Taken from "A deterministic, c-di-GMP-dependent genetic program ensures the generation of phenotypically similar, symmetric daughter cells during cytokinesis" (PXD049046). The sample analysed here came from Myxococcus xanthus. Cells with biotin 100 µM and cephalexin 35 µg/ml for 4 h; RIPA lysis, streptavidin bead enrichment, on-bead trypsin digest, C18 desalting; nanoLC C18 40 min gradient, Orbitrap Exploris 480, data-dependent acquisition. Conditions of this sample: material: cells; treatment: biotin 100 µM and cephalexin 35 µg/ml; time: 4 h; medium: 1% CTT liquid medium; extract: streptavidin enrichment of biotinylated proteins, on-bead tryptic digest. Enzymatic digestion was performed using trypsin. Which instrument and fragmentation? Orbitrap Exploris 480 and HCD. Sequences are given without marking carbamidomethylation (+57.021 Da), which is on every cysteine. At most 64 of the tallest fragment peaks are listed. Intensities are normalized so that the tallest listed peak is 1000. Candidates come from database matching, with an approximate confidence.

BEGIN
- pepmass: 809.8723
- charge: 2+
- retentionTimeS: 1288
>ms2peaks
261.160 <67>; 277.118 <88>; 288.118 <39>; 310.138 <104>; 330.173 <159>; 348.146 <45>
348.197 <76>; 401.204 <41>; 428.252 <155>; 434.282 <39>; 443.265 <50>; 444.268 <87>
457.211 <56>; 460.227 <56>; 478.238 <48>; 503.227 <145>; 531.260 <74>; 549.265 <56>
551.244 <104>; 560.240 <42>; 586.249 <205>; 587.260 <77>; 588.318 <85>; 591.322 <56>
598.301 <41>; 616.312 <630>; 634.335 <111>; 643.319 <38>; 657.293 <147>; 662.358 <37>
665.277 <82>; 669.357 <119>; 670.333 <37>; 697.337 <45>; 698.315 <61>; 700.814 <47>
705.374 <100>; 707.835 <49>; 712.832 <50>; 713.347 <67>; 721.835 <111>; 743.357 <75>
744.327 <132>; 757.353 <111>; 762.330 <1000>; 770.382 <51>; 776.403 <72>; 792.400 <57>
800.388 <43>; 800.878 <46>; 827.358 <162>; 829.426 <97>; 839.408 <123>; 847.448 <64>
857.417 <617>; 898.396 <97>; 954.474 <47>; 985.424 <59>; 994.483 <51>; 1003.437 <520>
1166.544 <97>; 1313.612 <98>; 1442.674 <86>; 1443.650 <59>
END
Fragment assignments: 762.330 -> y7, 616.312 -> b6, 857.417 -> b9, 1003.437 -> y10, 586.249 -> int. PPDFE, 428.252 -> int. KGEL, 503.227 -> b5, 839.408 -> b9-H2O, 757.353 -> b15++, 721.835 -> b14++, 310.138 -> int. PPD, 551.244 -> int. PGSPPD, 1313.612 -> b13, 829.426 -> a9, 1166.544 -> b12, 277.118 -> int. FE, 588.318 -> a6, 665.277 -> y6, 985.424 -> y10-H2O, 770.382 -> b8, 712.832 -> b14-H2O++, 954.474 -> b10, 598.301 -> b6-H2O, 288.118 -> y3-H2O
Peptide matches:
1. GMKGELPGSPPDFEAS (firm, 99%)
PTMs: none
Precursor mass error: -2.7 ppm
Peptide ends: one end was not made by the enzyme